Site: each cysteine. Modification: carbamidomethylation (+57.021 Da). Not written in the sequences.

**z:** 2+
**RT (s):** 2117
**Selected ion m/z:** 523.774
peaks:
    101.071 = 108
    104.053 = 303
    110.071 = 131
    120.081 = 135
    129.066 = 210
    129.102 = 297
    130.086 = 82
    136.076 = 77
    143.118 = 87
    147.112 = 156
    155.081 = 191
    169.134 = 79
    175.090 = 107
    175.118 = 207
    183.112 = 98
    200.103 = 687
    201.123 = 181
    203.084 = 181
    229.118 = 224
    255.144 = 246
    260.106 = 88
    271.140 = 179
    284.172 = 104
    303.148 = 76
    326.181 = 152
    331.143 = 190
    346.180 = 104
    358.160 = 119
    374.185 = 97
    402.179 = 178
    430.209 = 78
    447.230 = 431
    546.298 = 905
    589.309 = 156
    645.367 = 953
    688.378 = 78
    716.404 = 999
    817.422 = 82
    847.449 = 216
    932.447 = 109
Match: AGAMAVVTNGR 99%
Modifications: none
Chemical formula: C42H75N15O14S
Monoisotopic mass: 1045.5339 Da
Matched intensity: 70%
Cleavages seen: 8 of 10
Neutral mass: 1045.533 Da
Annotated peaks:
101.071 → a2
104.053 → imm M
129.066 → b2
175.090 → int AM-CO
175.118 → y1
183.112 → int VT-H2O
200.103 → b3
201.123 → int VT
203.084 → int AM
260.106 → int GAM
303.148 → a4
331.143 → b4
346.180 → y3
374.185 → a5
402.179 → b5
447.230 → y4
546.298 → y5
645.367 → y6
716.404 → y7
847.449 → y8

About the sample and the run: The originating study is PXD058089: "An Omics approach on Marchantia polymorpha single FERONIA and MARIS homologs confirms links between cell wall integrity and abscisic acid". The sample derives from Marchantia polymorpha. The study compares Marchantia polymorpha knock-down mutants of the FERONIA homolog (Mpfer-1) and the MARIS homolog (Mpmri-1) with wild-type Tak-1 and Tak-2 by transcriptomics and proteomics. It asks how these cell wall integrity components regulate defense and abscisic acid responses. Sample details: run type: fraction series; material: thallus with rhizoids; pooled conditions: Tak-1, Tak-2, Mpfer-1, Mpmri-1; extract: strong cation exchange fractionation; fraction: SCX fraction 7. The peptides come from proteins digested with trypsin. Peptides were fragmented with HCD and the spectra were recorded on Q Exactive Plus.